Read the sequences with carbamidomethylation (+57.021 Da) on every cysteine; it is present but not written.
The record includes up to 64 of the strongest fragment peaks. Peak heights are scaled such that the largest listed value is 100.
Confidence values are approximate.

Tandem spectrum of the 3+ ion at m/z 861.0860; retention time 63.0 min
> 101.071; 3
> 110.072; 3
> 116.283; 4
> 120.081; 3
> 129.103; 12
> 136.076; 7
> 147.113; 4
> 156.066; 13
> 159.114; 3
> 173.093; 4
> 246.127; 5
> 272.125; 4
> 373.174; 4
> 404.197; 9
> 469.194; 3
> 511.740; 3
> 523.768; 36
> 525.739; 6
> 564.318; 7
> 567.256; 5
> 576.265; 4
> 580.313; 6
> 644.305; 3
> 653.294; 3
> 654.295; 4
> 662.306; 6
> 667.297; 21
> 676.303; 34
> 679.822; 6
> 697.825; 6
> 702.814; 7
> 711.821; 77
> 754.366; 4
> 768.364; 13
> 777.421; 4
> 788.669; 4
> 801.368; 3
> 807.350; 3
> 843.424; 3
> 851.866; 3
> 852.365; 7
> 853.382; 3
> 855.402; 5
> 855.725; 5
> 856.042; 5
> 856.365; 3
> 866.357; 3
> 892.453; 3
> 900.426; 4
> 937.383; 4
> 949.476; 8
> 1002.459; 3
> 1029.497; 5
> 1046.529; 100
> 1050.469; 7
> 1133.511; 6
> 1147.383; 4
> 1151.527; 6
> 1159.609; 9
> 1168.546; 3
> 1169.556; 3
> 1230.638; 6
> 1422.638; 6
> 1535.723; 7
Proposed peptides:
  FVEMHHEALQEALPGDNVGFNVK (90%)
PTMs: none | Formula: C115H173N31O35S | Mass error: -2.7 ppm | Matched intensity: 67% | Backbone bonds with an ion: 9 of 22 | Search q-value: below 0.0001 | Residues the ladder does not order: F1-E11, N17-V18, G19-N21
What each peak is:
- imm. Q, 101.071
- imm. H, 110.072
- imm. F, 120.081
- y1-H2O, 129.103
- y1, 147.113
- y10++, 523.768
- y5, 564.318
- y11++, 580.313
- b11-H2O++, 667.297
- b11++, 676.303
- b12-H2O++, 702.814
- b12++, 711.821
- b13++, 768.364
- y7, 777.421
- prec-NH3+++, 855.402
- y8, 892.453
- y9, 949.476
- y10-NH3, 1029.497
- y10, 1046.529
- y11, 1159.609
- b21++, 1168.546
- y12, 1230.638
- b12, 1422.638
- b13, 1535.723

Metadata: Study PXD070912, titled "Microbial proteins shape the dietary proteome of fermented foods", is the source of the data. Recorded for this sample: material: tempeh; extract: SDS lysate, S-Trap tryptic peptides. The peptides result from digestion with trypsin. Run on Orbitrap Exploris 480, fragmented with HCD.